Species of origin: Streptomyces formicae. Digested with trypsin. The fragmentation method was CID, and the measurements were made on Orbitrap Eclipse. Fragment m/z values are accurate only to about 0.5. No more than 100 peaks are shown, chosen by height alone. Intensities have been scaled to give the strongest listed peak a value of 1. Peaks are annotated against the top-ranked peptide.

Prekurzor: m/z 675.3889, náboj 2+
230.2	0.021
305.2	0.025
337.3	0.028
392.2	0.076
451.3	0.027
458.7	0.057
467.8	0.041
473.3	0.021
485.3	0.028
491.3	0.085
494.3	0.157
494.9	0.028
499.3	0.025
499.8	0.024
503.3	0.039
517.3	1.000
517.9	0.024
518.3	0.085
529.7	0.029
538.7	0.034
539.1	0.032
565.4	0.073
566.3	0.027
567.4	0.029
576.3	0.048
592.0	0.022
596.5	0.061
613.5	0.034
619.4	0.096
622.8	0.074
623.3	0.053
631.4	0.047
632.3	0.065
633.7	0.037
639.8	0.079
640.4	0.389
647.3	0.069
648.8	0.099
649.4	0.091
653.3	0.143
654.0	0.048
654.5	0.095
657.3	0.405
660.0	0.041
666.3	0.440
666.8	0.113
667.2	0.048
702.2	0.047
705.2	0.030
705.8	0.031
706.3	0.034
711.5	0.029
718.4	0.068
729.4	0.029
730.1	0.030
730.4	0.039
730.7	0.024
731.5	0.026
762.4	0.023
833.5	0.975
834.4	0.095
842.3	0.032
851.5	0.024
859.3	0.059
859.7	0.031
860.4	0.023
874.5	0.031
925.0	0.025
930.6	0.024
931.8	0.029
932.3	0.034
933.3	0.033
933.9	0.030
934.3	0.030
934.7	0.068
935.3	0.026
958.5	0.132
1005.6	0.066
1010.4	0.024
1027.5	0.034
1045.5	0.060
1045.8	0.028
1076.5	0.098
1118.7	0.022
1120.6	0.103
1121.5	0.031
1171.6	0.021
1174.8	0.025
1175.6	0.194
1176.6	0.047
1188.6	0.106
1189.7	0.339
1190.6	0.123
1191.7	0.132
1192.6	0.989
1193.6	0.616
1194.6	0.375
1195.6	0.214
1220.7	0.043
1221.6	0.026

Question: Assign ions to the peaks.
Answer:
517.3  y5
833.5  b5
666.3  prec-H2O 2+
1175.6  b9
958.5  y9
1076.5  b8
619.4  b3
834.4  b5 isotope
491.3  b2
392.2  b1
718.4  b4
1005.6  b7
632.3  y6
1176.6  b9 isotope
499.3  y5-H2O
473.3  b2-H2O

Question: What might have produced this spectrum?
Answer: [TMTpro]-SVQVDTAAVR (0.99)

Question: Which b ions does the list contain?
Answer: b1, b2, b3, b4, b5, b7, b8 and b9.